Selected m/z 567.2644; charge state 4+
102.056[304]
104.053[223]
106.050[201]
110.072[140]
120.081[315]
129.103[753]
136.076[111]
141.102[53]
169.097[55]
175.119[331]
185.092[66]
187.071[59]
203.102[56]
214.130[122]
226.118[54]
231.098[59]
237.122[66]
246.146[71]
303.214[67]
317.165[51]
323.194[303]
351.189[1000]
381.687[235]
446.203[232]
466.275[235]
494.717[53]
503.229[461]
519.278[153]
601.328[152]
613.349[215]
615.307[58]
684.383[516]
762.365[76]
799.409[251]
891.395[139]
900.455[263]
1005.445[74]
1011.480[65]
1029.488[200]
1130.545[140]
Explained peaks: 351.189 -> b3, 684.383 -> y5, 503.229 -> b10^2, 175.119 -> y1, 120.081 -> immonium F, 102.056 -> immonium E, 323.194 -> a3, 900.455 -> y7, 799.409 -> y6, 381.687 -> b8^2, 466.275 -> y3, 446.203 -> b9^2, 104.053 -> immonium M, 613.349 -> y4, 1029.488 -> y8, 519.278 -> b5, 1130.545 -> y9, 110.072 -> immonium H, 214.130 -> b2, 136.076 -> immonium Y, 762.365 -> b8, 1005.445 -> b10, 303.214 -> y2, 1011.480 -> y8-18, 187.071 -> int. GE, 231.098 -> int. TE, 615.307 -> b7-18, 203.102 -> int. TE-28, 169.097 -> int. PA, 226.118 -> int. PAG, 141.102 -> int. PA-28, 494.717 -> b10-17^2, 317.165 -> b7^2
Peptide call: RGHPAGGEENMTETDAFYKR, probability 99%
Elemental formula: C95H144N30O33S | Precursor error: +2.3 ppm | Neutral mass: 2265.028 Da

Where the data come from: Sample source (organism): Homo sapiens. Sample details: strain: HUVEC (primary human umbilical vein endothelial cells); material: endothelial cells; extract: cytoplasmic protein fraction; treatment: untreated control; method: Q Exactive, data-dependent acquisition, label-free. Protein digestion was performed with trypsin. Fragmentation used: HCD.